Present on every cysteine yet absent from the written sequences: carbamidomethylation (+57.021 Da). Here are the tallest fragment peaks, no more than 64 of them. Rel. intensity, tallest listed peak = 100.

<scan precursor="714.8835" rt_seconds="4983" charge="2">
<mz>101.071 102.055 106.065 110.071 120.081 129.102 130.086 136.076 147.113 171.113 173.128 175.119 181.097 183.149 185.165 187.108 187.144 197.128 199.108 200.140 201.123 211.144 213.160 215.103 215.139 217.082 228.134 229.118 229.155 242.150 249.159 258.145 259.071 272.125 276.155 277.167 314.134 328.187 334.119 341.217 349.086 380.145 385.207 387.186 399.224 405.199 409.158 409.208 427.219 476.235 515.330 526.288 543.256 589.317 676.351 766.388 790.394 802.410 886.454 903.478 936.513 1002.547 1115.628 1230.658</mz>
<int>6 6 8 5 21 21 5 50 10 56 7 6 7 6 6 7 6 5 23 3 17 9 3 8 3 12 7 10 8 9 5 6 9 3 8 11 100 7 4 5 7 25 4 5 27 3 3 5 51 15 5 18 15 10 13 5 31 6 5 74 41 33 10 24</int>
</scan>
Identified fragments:
- y1, 147.11
- y2, 276.16
- y3, 405.20
- y4, 476.24
- y5, 589.32
- y6, 676.35
- y7, 790.39
- y8, 903.48
- y9, 1002.55
- y10, 1115.63
- y11, 1230.66
- b2, 199.11
- b3, 314.13
- b4, 427.22
- b5, 526.29
- y1-18, 129.10
- y1-17, 130.09
- y2-18, 258.15
- y3-18, 387.19
- y8-17, 886.45
- b2-18, 181.10
- b4-18, 409.21
- a2, 171.11
- a4, 399.22
- internal SL-28, 173.13
- internal LV-28, 185.17
- internal VD-28, 187.11
- internal LN-28, 200.14
- internal SL, 201.12
- internal LV, 213.16
- internal VD, 215.10
- internal LN, 228.13
- internal DL, 229.12
- internal VDL, 328.19
- Imm-E, 102.06
Potential peptides: {"(ac)-GVDLVLNSLAEEK": 0.99}
Mods: acetylation on the N-terminus | Precursor mass error: +1.2 ppm | Backbone bonds with an ion: 11 of 12 | From protein: Fatty acid synthase (FASN, P49327) | Protein positions: 1740-1752

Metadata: The origin of the sample is Homo sapiens. Recorded for this sample: strain: A549; material: cells; treatment: TNF-alpha; extract: FLAG-TNF receptor complex pull-down, in-gel digestion; method: SILAC labelling; fraction: 1. Digestion was done with trypsin. Fragmented using HCD.